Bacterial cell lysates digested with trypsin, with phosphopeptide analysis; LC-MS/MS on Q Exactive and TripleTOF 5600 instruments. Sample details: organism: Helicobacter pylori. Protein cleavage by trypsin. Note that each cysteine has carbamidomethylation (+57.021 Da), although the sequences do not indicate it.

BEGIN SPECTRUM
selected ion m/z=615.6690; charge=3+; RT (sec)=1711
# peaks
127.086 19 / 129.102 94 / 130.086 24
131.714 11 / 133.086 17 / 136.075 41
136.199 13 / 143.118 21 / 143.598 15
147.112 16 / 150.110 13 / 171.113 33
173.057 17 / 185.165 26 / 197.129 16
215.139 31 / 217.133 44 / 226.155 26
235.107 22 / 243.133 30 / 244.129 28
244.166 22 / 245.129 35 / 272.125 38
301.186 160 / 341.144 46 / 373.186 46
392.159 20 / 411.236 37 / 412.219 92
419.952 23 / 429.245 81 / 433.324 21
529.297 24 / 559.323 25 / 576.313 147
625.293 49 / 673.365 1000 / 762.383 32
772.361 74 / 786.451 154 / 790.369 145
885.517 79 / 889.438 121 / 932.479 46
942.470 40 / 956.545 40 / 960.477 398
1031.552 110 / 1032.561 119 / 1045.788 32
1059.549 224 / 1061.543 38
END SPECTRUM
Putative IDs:
1. ELERDFVAVLPFQGPK (prob. 0.99)
Modifications: none
Formula: C86H133N21O24
Error: +1.0 ppm
Matched intensity: 88%
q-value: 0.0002
Organism: Helicobacter pylori
Precursor neutral mass: 1843.985 Da
Order taken from the database: E1-L2, E3-F6
Peak identities:
y1: 147.112
y2: 244.166
y3: 301.186
y4: 429.245
y5: 576.313
y6: 673.365
y7: 786.451
y8: 885.517
y9: 956.545
b2: 243.133
b6: 790.369
b7: 889.438
b8: 960.477
b9: 1059.549
y1-H2O: 129.102
y1-NH3: 130.086
y2-H2O: 226.155
y4-H2O: 411.236
y4-NH3: 412.219
b5-H2O: 625.293
b6-H2O: 772.361
b8-H2O: 942.470
a2: 215.139
a6: 762.383
a8: 932.479
a9: 1031.552
VA-CO internal: 143.118
VA internal: 171.113
PF-CO internal: 217.133
PF internal: 245.129
PFQ internal: 373.186
a9 M+1: 1032.561